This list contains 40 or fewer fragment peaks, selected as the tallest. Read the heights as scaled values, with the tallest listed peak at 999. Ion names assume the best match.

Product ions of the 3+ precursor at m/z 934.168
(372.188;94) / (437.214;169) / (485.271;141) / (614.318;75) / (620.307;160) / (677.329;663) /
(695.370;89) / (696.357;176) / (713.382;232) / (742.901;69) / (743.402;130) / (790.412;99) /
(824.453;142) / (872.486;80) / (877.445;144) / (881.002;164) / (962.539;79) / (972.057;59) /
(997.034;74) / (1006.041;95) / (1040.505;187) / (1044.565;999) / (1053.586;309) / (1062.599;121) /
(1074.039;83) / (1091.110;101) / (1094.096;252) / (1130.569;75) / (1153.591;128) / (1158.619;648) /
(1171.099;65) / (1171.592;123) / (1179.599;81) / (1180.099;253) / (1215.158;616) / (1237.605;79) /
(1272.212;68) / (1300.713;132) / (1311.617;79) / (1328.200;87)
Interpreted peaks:
  620.307 y6
  677.329 y7
  790.412 y8
  877.445 y9
  1040.505 y10
  1153.591 y11
  1044.565 y20++
  1094.096 y21++
  1158.619 y22++
  1215.158 y23++
  372.188 b4
  485.271 b5
  614.318 b6
  713.382 b7
  824.453 b16++
  881.002 b17++
  962.539 b18++
  1006.041 b19++
  1062.599 b20++
  1091.110 b21++
  695.370 b7-H2O
  696.357 b7-NH3
  872.486 b17-NH3++
  997.034 b19-H2O++
  1053.586 b20-H2O++
Sequence: NSGLIEVPAGTPLREIIYSIGGGMVEK
Match confidence: 90%
Formula: C124H206N32O39S | Theoretical neutral mass: 2799.4841 Da | Intensity explained: 79% | Cleavages seen: 10 of 26 | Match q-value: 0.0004 | Precursor neutral mass: 2799.482 Da | Residues the ladder does not order: N1-L4, P8-I16, G22-K27

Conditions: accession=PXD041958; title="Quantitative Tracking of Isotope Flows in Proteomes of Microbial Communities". Chemoautotrophic acid mine drainage biofilms grown in laboratory bioreactors with (15NH4)2SO4 as nitrogen source; whole-cell protein extract digested and analysed by LC-MS/MS on an LTQ Orbitrap Velos with Orbitrap MS2. Protein cleavage by trypsin. MS/MS on LTQ Orbitrap Velos, fragmentation by CID.